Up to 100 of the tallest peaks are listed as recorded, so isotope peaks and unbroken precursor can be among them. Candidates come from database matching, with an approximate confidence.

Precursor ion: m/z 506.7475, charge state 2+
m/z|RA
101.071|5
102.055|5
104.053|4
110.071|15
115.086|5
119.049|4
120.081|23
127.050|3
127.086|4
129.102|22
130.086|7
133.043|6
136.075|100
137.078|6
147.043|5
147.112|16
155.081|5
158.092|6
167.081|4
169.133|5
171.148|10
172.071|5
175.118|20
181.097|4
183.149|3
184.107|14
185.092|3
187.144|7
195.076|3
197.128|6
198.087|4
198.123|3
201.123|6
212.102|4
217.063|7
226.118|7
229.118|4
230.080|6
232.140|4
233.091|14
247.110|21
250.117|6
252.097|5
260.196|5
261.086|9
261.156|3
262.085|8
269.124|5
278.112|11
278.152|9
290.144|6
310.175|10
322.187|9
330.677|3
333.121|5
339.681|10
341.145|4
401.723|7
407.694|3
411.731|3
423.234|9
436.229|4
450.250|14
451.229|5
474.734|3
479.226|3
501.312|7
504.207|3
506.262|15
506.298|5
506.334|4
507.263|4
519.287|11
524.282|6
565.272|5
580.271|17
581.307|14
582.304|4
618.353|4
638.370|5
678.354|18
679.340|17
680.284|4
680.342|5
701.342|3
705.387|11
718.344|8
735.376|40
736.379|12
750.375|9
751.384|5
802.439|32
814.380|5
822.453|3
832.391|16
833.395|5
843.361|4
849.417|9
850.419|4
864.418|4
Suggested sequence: YNGPGTFTR, 99%
Modified residues: none
Formula: C45H65N13O14
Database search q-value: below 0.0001
Assignments:
  120.081 imm F
  136.075 imm Y
  137.078 imm Y M+1
  158.092 y1-NH3
  175.118 y1
  212.102 int(GPG)
  250.117 a2
  261.086 b2-NH3
  269.124 int(NGP)
  278.112 b2
  330.677 y6-H2O^2
  339.681 y6^2
  423.234 y3
  524.282 y4
  581.307 y5
  678.354 y6
  718.344 y7-NH3
  735.376 y7
  736.379 y7 M+1
  832.391 y8-NH3
  833.395 y8-NH3 M+1
  849.417 y8
  850.419 y8 M+1
Probably mixed in: M[+15.9949]NAVEEFR, charge 2, m/z 506.23; its peaks: b2 262.085, y2 322.187, b3 333.121, y3 451.229, y4 580.271, y5 679.340, y6 750.375, y7 864.418

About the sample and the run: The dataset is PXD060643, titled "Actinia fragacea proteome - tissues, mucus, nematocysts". Source organism: Actinia fragacea. Sample details: material: nematocysts; extract: SDT buffer protein extract, trypsin digest. The proteins were cleaved with trypsin. Recorded on Q Exactive HF.